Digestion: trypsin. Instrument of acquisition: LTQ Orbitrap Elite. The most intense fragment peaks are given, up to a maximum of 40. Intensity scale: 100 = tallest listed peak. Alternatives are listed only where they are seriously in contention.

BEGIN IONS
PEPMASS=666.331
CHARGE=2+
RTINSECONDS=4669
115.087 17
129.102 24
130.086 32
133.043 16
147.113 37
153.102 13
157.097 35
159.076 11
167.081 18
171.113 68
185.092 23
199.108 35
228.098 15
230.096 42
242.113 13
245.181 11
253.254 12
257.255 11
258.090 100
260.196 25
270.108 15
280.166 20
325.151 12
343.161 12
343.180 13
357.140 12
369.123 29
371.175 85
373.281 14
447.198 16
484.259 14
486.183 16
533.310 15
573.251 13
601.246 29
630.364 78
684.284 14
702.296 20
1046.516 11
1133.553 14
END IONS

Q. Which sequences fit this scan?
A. TPSGTEEPC[+57.0215]LLK (0.99)

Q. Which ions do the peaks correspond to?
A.
371.175  internal PC[+57.0215]L
630.364  y5
171.113  a2
147.113  y1
199.108  b2
130.086  y1-NH3
601.246  internal PSGTEE
260.196  y2
129.102  y1-H2O
702.296  b7
133.043  imm C(cam)
533.310  y4
484.259  internal PC[+57.0215]LL
684.284  b7-H2O
1133.553  y10
373.281  y3
242.113  internal PSG
573.251  b6
325.151  b4-H2O
343.161  b4
1046.516  y9

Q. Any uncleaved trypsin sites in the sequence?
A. No, none.

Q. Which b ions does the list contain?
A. b2, b4, b6 and b7.

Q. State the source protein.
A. Calponin-homology (CH) domain-containing protein (MGAL_10B092334B, A0A8B6CEG0), residues 2100 to 2111.

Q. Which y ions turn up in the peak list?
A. y1, y2, y3, y4, y5, y9 and y10.